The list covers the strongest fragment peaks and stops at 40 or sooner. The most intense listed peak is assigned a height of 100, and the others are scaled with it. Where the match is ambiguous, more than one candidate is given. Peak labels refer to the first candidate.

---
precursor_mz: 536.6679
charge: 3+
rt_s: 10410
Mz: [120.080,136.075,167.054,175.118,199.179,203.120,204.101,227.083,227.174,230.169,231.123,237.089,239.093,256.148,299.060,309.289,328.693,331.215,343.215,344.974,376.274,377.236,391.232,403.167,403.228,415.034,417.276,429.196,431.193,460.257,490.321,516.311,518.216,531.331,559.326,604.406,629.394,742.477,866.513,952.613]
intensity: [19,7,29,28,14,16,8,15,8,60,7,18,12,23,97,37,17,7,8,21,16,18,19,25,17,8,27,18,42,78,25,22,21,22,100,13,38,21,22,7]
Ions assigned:
175.118  y1 +R
403.228  y3 +LD
516.311  y4 +I
629.394  y5 +L
742.477  y6 +L
952.613  y8 +PL
331.215  b1 +[+229.1629]-T
460.257  b2 +E
559.326  b3 +V
866.513  b6 +PPL
531.331  a3
230.169  cleaved tag
Proposed peptides: {"[+229.1629]-TEVPPLLLILDR": "99%"}
PTMs: a TMT 6/10/11-plex tag on the N-terminus
Chemical formula: C72[13C]4H131N16[15N]O20
Calculated mass: 1606.9861 Da
Explained intensity: 42%
Bonds covered: 9 of 11
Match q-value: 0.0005

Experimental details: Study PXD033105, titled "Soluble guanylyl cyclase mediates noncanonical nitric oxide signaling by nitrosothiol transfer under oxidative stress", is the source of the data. The study covers Mus musculus and Rattus norvegicus. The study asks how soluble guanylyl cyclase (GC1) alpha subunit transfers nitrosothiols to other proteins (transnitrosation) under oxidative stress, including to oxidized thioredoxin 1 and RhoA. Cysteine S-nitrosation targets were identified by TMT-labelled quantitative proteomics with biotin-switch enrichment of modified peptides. Proteins digested with trypsin, TMT 10-plex labelled, pooled, high-pH RP fractionated; biotinylated (formerly S-nitrosated) peptides enriched by avidin affinity; nano-LC C18 on Orbitrap, data-dependent CID MS/MS. Proteins were cut into peptides with trypsin. The peptides were measured on Q Exactive HF.